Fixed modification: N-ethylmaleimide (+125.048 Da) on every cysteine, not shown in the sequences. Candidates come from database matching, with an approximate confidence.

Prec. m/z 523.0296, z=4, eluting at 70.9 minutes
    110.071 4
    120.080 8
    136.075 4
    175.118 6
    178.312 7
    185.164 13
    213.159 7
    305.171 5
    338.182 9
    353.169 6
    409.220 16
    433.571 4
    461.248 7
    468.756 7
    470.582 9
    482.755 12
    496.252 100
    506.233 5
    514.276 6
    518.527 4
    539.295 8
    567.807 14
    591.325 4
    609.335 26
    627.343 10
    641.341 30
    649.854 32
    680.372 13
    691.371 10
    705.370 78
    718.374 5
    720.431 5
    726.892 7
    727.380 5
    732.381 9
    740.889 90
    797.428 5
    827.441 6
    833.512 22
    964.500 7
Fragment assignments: 496.252 is y4, 740.889 is b13²⁺, 705.370 is b12²⁺, 641.341 is b11²⁺, 609.335 is y5, 409.220 is y3, 567.807 is b10²⁺, 680.372 is y6, 482.755 is b8²⁺, 470.582 is b12³⁺, 338.182 is y2, 732.381 is b13-NH3²⁺, 539.295 is b9²⁺, 120.080 is imm(F), 964.500 is b8, 175.118 is y1, 827.441 is b7, 797.428 is b14²⁺, 305.171 is y5²⁺, 110.071 is imm(H), 591.325 is y5-H2O, 136.075 is imm(Y), 518.527 is prec-H2O⁴⁺
Peptide call: FDRPPTLHIGFQALSAYR
Reliability: 99%
Other candidates: -
Molecular formula: C97H145N27O25
Theoretical neutral mass: 2088.0905 Da
Mass error: -0.6 ppm
Bonds covered: 11 of 17
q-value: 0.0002
Observed mass: 2088.089 Da
Residues whose order the peaks leave open: F1-L7

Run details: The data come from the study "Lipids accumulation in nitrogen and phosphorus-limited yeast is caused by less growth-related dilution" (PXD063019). Species listed for the study: Yarrowia lipolytica and Rhodotorula toruloides. The digest was prepared with trypsin. MS2 fragmentation method: HCD.